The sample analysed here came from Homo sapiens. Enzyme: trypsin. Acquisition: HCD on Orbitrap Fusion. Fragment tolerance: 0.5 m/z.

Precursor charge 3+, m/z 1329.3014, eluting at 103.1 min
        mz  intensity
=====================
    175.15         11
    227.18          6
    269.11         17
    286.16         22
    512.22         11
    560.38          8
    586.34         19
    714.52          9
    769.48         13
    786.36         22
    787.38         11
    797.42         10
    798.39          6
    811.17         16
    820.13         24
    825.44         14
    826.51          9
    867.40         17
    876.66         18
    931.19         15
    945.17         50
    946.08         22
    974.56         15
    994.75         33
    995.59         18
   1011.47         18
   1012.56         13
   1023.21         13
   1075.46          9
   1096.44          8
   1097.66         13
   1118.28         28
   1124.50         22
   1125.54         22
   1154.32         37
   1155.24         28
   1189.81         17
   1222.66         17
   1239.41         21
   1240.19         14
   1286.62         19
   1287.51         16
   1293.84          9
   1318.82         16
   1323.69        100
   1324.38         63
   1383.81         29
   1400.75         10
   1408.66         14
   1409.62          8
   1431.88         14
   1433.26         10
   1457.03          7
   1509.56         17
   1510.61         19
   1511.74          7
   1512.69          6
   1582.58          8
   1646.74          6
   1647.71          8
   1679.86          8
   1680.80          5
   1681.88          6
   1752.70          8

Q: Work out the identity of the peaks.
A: y1 +R 175.15, y4 +QWA 560.38, y6 +PE 786.36, y8 +GM 974.56, y9 +T 1075.46, y10 +F 1222.66, y12 +GE 1408.66, y13 +T 1509.56, y15 +AV 1679.86, y20++ 1118.28, y23++ +HTI 1293.84, y25++ +FE 1431.88, y34+++ 1286.62, b2 +ER 286.16, b4 +PE 512.22, b7 +ISL 825.44, b10 +PSD 1124.50, b12 +FE 1400.75, b13++ +H 769.48, b14++ +T 820.13, b15++ +I 876.66, b16++ +H 945.17, b17++ +V 994.75, b18++ +G 1023.21, b19++ +F 1096.44, b20++ +D 1154.32, b21++ +A 1189.81, b22++ +V 1239.41, b2-NH3 269.11, a7 797.42, precursor-H2O+++ 1323.69, y6 M+1 787.38, b7 M+1 826.51, y12 M+1 1409.62, y13 M+1 1510.61, y15 M+1 1680.80

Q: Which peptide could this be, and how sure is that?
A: ERPEISLPSDFEHTIHVGFDAVTGEFTGMPEQWAR (99%)

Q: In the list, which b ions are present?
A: b2, b4, b7, b10, b12, b13, b14, b15, b16, b17, b18, b19, b20, b21 and b22.

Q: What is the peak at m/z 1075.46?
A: The ion at m/z 1075.46 is y9, corresponding to the last 9 residues (TGMPEQWAR), charge 1+.